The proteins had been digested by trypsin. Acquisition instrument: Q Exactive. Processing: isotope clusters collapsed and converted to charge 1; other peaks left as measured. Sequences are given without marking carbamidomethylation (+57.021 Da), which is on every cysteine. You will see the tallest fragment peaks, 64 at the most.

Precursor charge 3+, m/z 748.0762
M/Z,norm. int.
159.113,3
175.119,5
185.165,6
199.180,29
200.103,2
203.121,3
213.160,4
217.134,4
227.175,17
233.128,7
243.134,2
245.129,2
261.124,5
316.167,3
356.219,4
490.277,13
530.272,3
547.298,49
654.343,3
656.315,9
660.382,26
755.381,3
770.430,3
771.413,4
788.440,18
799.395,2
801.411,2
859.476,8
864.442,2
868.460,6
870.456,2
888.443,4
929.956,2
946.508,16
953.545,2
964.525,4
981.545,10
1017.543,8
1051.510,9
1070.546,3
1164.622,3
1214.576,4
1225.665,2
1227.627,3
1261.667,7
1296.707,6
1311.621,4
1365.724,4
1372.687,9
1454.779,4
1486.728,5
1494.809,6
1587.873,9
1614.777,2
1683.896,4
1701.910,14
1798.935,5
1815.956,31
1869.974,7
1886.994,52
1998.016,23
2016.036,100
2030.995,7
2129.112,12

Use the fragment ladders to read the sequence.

Precursor: m/z 748.0762; charge: 3+; neutral mass: 2241.207 Da.

For the y series, read from the C-terminus and start from water plus a proton (19.018):
y1 175.119: +156.101 = R
y 490.277: +315.158 = an open gap
y 547.298: +57.021 = G
y 660.382: +113.084 = L/I
y 788.440: +128.058 = Q
y 859.476: +71.036 = A
y 946.508: +87.032 = S
y 1017.543: +71.035 = A
y 1164.622: +147.079 = F
y 1261.667: +97.045 = P
y 1587.873: +326.206 = an open gap
y 1701.910: +114.037 = N
y 1815.956: +114.046 = N
y 1886.994: +71.038 = A
y 2016.036: +129.042 = E
y 2129.112: +113.076 = L/I
From the last y ion up to MH+: 113.10 = L/I

b ions in order from the N-terminus, measured from a proton (1.007):
b2 227.175: +226.168 = perhaps L/I + L/I
b3 356.219: +129.044 = E
b 868.460: +512.241 = an open gap
b 981.545: +113.085 = L/I
b 1225.665: +244.120 = perhaps F + P, or L/I + M (order unknown)
b 1296.707: +71.042 = A
b 1454.779: +158.072 = perhaps A + S, or G + T (order unknown)

b 868.460 plus y 1587.873 differs from the neutral mass plus two protons by 213.11 = perhaps G + R, or N + V (order unknown)

Partial sequence: LLEANN<213.11>LPFASAQLG<315.158>R. Any L could be I.

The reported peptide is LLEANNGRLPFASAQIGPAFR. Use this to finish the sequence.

Gap 213.11 -> GR (213.123)
Gap 315.158 -> PAF (315.158)
Peptide mass: 2241.202 Da (calculated).

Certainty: almost certain, 99%
Fragment ions:
y1: 175.12
y4: 490.28
y5: 547.30
y6: 660.38
y7: 788.44
y8: 859.48
y9: 946.51
y10: 1017.54
y11: 1164.62
y12: 1261.67
y15: 1587.87
y16: 1701.91
y17: 1815.96
y18: 1886.99
y19: 2016.04
y20: 2129.11
b2: 227.18
b3: 356.22
b8: 868.46
b9: 981.55
b11: 1225.67
b12: 1296.71
b14: 1454.78
y5-NH3: 530.27
y7-NH3: 771.41
y16-H2O: 1683.90
y17-NH3: 1798.94
y18-NH3: 1869.97
y19-H2O: 1998.02
b9-NH3: 964.53
b13-H2O: 1365.72
a2: 199.18
a9: 953.55
internal-AQ: 200.10
internal-PF-CO: 217.13
internal-LE: 243.13
internal-PF: 245.13
internal-PFA: 316.17